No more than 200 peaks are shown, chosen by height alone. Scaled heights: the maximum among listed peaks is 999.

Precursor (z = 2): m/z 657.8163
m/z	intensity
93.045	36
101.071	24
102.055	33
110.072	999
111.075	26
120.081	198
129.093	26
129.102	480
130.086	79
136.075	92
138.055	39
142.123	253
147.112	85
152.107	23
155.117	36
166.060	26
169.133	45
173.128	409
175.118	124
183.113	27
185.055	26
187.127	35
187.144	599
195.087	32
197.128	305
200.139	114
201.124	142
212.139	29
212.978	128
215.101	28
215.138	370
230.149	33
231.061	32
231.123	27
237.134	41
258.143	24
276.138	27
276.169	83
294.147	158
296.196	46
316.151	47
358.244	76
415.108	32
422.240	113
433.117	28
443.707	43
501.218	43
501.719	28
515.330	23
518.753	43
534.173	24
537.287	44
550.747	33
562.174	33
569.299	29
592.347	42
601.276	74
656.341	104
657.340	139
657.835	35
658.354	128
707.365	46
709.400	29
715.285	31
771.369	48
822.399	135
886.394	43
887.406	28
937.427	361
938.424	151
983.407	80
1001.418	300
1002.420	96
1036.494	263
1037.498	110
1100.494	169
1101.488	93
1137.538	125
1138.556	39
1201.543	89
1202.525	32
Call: ITVDDDSFKM(ox)K [0.99]
Cleavages seen: 9 of 10 | Order not fixed by the main ion series: D6-S7
Peak identities:
  187.14 a2
  129.10 y1-H2O
  215.14 b2
  937.43 y8-CH4SO
  197.13 b2-H2O
  1001.42 y8
  1036.49 y9-CH4SO
  120.08 immonium F
  1100.49 y9
  294.15 y2
  938.42 y8-CH4SO iso1
  822.40 y7-CH4SO
  1137.54 y10-CH4SO
  422.24 y3
  1037.50 y9-CH4SO iso1
  1002.42 y8 iso1
  1101.49 y9 iso1
  1201.54 y10
  147.11 y1
  983.41 y8-H2O
  130.09 y1-NH3
  358.24 y3-CH4SO
  601.28 y10²⁺
  771.37 y6
  316.15 int. TVD
  296.20 b3-H2O
  707.37 y6-CH4SO
  886.39 y7
  443.71 y7²⁺
  501.22 y8²⁺
  518.75 y9-CH4SO²⁺
  592.35 y5-CH4SO
  230.15 y2-CH4SO
  550.75 y9²⁺
  569.30 y4
  433.12 int. DDDS
  501.72 y8²⁺ iso1
  276.14 y2-H2O

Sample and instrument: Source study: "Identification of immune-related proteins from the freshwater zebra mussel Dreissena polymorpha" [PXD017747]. Sample from Dreissena polymorpha. The peptides come from proteins digested with trypsin. MS instrument: Q Exactive HF.